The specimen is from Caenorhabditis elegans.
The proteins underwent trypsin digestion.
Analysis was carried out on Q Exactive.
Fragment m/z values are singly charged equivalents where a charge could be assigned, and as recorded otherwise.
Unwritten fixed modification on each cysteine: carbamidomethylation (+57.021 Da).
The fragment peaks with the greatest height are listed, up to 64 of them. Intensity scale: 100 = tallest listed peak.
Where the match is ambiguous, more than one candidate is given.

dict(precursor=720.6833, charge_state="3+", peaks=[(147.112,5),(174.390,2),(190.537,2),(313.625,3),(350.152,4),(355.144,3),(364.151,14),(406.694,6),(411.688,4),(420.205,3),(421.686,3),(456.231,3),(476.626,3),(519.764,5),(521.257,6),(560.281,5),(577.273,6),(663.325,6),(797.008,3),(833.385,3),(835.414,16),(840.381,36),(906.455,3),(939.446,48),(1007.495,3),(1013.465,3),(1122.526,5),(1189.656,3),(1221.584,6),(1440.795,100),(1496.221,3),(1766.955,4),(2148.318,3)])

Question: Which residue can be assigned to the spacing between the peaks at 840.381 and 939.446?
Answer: A residue mass of 99.068, that of valine (V), matches the observed gap of 99.065.

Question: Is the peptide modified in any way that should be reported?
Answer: None to report.

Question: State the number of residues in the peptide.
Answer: It has 21 residues.

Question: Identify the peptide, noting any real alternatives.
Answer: GRCHDTLVVDTATAAATSGEK (confidence 99%)

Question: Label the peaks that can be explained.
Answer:
- 147.11: y1
- 420.21: y4
- 521.26: y5
- 663.33: y7
- 835.41: y9
- 906.46: y10
- 1007.50: y11
- 1122.53: y12
- 1221.58: y13
- 313.63: b5^2+
- 364.15: b6^2+
- 840.38: b7
- 939.45: b8
- 519.76: b9^2+
- 577.27: b10^2+
- 355.14: b6-H2O^2+
- 411.69: b7-H2O^2+